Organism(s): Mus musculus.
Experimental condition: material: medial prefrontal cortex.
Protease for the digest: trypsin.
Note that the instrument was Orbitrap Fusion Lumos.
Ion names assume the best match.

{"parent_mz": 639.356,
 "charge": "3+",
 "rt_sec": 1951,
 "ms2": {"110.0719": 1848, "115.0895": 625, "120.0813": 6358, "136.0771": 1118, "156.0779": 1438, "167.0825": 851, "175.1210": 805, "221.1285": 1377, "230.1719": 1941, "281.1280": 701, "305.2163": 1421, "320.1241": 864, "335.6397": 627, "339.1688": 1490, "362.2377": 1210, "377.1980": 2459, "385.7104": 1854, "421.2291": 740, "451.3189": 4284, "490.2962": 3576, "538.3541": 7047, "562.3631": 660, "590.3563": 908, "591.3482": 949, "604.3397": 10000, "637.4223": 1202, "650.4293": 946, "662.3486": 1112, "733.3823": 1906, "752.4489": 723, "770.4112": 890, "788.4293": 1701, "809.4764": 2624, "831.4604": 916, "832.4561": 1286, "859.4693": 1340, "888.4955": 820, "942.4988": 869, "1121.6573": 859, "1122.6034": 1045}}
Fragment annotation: y1+ +K(+304.21) 451.3189; y2+ +S 538.3541; y3+ +V 637.4223; y4+ +D 752.4489; y5+ +G 809.4764; b1+ +(+304.21)-G 362.2377; b2+ +Q 490.2962; b3+ +N 604.3397; b5+ +PS 788.4293; b6+ +A 859.4693; b5-H2O+ 770.4112; b7-H2O+ 942.4988; int(FGD) 320.1241; imm F 120.0813; whole tag 305.2163
Proposed peptide: (+304.21)-GQNPSATFGDVSK(+304.21) (very high, 99%)
Modifications: a TMTpro tag on the N-terminus and a TMTpro tag on K13 | Theoretical neutral mass: 1915.0296 Da | Intensity explained: 60% | Backbone bonds with an ion: 10 of 12 | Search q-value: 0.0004 | Protein: TOX high mobility group box family member 2 (Tox2, A2A472)